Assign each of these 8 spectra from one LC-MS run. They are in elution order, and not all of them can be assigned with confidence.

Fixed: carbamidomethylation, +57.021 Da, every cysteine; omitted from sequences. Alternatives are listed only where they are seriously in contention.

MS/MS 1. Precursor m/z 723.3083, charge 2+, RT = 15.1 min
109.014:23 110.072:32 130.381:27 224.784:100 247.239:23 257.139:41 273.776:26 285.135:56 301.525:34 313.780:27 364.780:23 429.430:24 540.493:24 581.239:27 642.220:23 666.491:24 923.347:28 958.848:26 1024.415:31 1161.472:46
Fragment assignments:
b2	285.135
y11	1161.472
a2	257.139
immonium H	110.072
y10	1024.415
y11++	581.239
Likeliest peptide: HFHEDDGSTTSGR
Estimated confidence: low, 60%

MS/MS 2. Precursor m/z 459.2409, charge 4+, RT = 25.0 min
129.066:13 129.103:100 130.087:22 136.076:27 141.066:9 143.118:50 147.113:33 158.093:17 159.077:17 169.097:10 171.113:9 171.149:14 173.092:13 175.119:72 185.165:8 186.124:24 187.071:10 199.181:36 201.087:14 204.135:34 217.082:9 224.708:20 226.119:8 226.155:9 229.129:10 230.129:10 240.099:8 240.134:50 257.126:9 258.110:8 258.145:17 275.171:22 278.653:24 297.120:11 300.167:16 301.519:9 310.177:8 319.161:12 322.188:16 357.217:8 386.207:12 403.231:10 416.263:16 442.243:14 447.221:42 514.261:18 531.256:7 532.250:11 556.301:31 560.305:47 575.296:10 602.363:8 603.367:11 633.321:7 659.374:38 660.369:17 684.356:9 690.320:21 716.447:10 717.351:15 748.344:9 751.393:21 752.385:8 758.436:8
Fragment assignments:
y1-H2O	129.103
y1	147.113
b2	186.124
y1-NH3	130.087
y3	275.171
b7-NH3	751.393
y5-NH3	514.261
y3-NH3	258.145
y7	717.351
y4-NH3	386.207
y4	403.231
b2-NH3	169.097
Likeliest peptide: GKPKDEITFTGEQQGAK
Estimated confidence: fairly high, 90%
Share of listed intensity explained: 25%
Backbone bonds with an ion: 5 of 16
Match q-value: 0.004
Looks chimeric with: ASVVIGADGK (2+), giving b2 159.077, y2 204.135, y3 319.161, b4 357.217, y5 447.221, y6 560.305, y7 659.374

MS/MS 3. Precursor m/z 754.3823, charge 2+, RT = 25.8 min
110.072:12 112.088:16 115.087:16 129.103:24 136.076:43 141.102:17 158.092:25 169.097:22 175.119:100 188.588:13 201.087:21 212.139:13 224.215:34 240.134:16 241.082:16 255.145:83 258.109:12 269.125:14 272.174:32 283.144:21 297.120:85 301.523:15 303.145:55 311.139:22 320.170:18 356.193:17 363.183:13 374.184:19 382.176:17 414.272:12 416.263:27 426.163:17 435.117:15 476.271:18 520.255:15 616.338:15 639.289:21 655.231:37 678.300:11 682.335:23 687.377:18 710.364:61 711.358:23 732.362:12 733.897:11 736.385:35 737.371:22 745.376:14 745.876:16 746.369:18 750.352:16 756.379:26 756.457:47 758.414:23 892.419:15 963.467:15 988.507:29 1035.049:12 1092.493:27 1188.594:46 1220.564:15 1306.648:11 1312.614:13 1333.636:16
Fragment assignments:
y1	175.119
b2-NH3	303.145
y11	1188.594
immonium Y	136.076
y9	988.507
y3	416.263
b10	1092.493
y1-NH3	158.092
y7	758.414
b3-NH3	374.184
y6	687.377
b2	320.170
b6	750.352
b12	1333.636
prec-NH3++	745.876
immonium R-NH3	112.088
b8	892.419
b9	963.467
b4	520.255
y5	616.338
b11	1220.564
prec-H2O++	745.376
Likeliest peptide: YRAETEAAAEQLR
Estimated confidence: high, 99%
Share of listed intensity explained: 37%
Backbone bonds with an ion: 9 of 12
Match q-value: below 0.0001

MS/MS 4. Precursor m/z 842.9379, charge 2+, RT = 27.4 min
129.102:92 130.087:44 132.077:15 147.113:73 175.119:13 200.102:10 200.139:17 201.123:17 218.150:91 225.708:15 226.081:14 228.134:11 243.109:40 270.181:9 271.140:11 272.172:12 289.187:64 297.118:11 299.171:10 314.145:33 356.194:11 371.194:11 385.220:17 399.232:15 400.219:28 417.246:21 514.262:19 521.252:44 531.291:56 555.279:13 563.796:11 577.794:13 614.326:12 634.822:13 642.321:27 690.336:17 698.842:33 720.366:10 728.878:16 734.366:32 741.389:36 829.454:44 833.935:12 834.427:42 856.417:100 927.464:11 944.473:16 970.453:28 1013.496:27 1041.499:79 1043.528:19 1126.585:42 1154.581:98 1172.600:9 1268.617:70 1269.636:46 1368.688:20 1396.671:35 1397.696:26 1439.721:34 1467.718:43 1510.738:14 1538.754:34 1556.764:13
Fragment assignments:
b7	856.417
b10	1154.581
y1-H2O	129.102
y2	218.150
b9	1041.499
y1	147.113
b11	1268.617
y3	289.187
y5	531.291
y1-NH3	130.087
b9++	521.252
y8	829.454
b13	1467.718
a10	1126.585
prec-NH3++	834.427
int(NQ)	243.109
b6	741.389
b12	1396.671
b14	1538.754
y13-NH3	1439.721
b12++	698.842
int(NQA)	314.145
b13++	734.366
b8	970.453
y4-NH3	400.219
b5	642.321
a9	1013.496
y4	417.246
a12	1368.688
y5-NH3	514.262
b3	385.220
y2-H2O	200.139
a2	201.123
b12-NH3++	690.336
y9	944.473
y13++	728.878
b10++	577.794
b11++	634.822
prec-H2O++	833.935
a5	614.326
int(LNQ)	356.194
int(LN)	228.134
int(QAA)	271.140
int(QA)	200.102
y13-NH3++	720.366
int(NAL)	299.171
y11	1172.600
Likeliest peptide: VERQEVDNALNQAAK
Estimated confidence: high, 99%
Share of listed intensity explained: 86%
Backbone bonds with an ion: 13 of 14
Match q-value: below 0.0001
Protein: Nucleotide-binding protein OGH68_21505 (OGH68_21505, A0ABY6I9V0)
Location: 12-26

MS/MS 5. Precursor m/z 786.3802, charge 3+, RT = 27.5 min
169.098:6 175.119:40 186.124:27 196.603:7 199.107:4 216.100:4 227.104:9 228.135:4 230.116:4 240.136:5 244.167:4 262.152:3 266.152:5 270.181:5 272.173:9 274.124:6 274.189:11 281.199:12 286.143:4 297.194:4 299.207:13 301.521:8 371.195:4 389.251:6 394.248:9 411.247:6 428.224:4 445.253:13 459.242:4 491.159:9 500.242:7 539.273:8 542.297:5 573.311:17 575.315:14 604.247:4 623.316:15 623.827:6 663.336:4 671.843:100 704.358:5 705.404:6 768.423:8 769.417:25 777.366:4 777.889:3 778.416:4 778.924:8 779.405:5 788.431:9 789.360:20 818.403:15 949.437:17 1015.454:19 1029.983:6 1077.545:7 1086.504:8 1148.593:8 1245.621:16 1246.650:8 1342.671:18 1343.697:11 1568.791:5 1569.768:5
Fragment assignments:
y12++	671.843
y1	175.119
b2	186.124
b7	789.360
b9	1015.454
y12	1342.671
y8	949.437
y11	1245.621
y7	818.403
y11++	623.316
y5	575.315
b3	299.207
b3-H2O	281.199
int(PPAK)	394.248
int(CSQD)	491.159
int(PE)	227.104
y9++	539.273
y10	1148.593
y19++	1086.504
y9	1077.545
y18++	1029.983
int(IC)	274.124
y3	389.251
b2-NH3	169.098
y6	704.358
y14	1568.791
int(PPA)	266.152
b4	459.242
int(PAK)	297.194
int(SQ)	216.100
y12-NH3++	663.336
int(PE-CO)	199.107
Likeliest peptide: GKICSQDPEPPAKMNEGETIR
Estimated confidence: high, 99%
Share of listed intensity explained: 66%
Backbone bonds with an ion: 14 of 20
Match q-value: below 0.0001

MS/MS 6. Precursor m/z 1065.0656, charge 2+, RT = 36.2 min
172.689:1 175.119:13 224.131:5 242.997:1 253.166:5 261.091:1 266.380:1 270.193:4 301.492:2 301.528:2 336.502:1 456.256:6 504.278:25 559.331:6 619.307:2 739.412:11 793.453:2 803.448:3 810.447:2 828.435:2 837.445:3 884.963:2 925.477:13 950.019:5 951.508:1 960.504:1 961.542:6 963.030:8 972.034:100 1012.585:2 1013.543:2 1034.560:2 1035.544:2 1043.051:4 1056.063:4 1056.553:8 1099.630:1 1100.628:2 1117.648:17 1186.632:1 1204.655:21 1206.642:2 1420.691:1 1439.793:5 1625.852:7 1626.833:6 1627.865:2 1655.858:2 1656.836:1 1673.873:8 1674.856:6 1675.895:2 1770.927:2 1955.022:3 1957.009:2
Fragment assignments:
y18++	972.034
y4	504.278
y11	1204.655
b9	925.477
y1	175.119
prec-NH3++	1056.553
y18-H2O++	963.030
y16	1673.873
b16	1625.852
b4	456.256
prec-H2O++	1056.063
int(IR)	270.193
y16++	837.445
b19	1955.022
y16-H2O++	828.435
b8	810.447
y5	619.307
y16-H2O	1655.858
y16-NH3	1656.836
Likeliest peptide: ADIRPGVTDGLTSKVDTVER
Estimated confidence: fairly high, 90%
Share of listed intensity explained: 66%
Backbone bonds with an ion: 7 of 19
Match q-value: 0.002
Protein: MTH1187 family thiamine-binding protein (OGH68_25240, A0ABY6IBT9)
Location: 74-93

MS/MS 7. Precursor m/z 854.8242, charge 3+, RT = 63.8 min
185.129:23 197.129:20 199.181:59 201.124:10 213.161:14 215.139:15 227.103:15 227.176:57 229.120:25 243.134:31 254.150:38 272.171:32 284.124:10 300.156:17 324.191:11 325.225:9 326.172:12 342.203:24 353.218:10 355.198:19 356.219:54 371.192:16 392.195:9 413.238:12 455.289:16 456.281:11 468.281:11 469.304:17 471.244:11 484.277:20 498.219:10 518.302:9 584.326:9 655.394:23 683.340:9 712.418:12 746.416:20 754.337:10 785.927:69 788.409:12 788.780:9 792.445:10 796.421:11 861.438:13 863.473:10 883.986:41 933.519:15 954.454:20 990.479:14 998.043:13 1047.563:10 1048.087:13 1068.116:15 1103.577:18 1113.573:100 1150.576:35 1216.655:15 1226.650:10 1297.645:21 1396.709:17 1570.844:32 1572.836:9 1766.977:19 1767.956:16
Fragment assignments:
y13++	785.927
a2	199.181
b2	227.176
b3	356.219
y15++	883.986
y13	1570.844
int(ELV)	342.203
y6	746.416
y15	1766.977
int(PEK)	355.198
y9	1103.577
b4	469.304
int(LELV)	455.289
y10	1216.655
y16++	933.519
y8	990.479
y7	861.438
y17++	998.043
int(EVP)	326.172
int(ELVE)	471.244
int(ELV-H2O)	324.191
int(PEKL)	468.281
y4	518.302
Likeliest peptide: LLELVEVPVPEKLLEDEVNTRK
Estimated confidence: high, 99%
Share of listed intensity explained: 44%
Backbone bonds with an ion: 13 of 21
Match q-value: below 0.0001

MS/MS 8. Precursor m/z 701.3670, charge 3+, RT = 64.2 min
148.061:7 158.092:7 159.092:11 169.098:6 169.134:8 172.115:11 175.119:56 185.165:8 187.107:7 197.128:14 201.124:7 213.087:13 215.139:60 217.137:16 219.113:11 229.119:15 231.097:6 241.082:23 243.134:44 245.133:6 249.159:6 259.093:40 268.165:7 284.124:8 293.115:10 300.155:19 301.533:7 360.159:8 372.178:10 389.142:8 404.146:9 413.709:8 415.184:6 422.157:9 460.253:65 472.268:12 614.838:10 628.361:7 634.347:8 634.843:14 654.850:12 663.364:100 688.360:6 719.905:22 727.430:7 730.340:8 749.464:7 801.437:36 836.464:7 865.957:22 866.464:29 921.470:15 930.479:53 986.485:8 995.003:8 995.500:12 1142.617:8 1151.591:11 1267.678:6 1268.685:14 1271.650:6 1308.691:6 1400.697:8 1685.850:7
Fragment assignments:
y12++	663.364
y4	460.253
a2	215.139
y1	175.119
y16++	930.479
b2	243.134
int(EE)	259.093
y14++	801.437
y15++ M+1	866.464
int(EE-H2O)	241.082
y13++	719.905
y15++	865.957
int(LDA)	300.155
y16-H2O++	921.470
int(LD)	229.119
y8++	472.268
y17++ M+1	995.500
y12-NH3++	654.850
y11++	614.838
int(EY)	293.115
b3	372.178
int(EEY)	422.157
int(EEY-H2O)	404.146
y17-NH3++	986.485
y17++	995.003
int(LD-CO)	201.124
int(LPG)	268.165
y1-NH3	158.092
y12-NH3	1308.691
int(EE-CO)	231.097
y6	688.360
Likeliest peptide: LEEEYLPGLDRVLDAVDR
Estimated confidence: high, 99%
Share of listed intensity explained: 72%
Backbone bonds with an ion: 11 of 17
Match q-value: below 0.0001
Protein: 3-methyl-2-oxobutanoate dehydrogenase (2-methylpropanoyl-transferring) (OGH68_18970, A0ABY6I8M9)
Location: 305-322

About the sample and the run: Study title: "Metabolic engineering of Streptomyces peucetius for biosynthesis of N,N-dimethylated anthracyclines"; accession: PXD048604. Organism of origin: Streptomyces peucetius subsp. caesius. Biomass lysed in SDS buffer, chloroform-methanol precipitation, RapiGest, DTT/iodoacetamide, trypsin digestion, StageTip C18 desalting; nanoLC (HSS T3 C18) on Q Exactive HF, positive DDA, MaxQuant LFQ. The proteins were cleaved with trypsin. Run on Q Exactive HF, fragmented with HCD.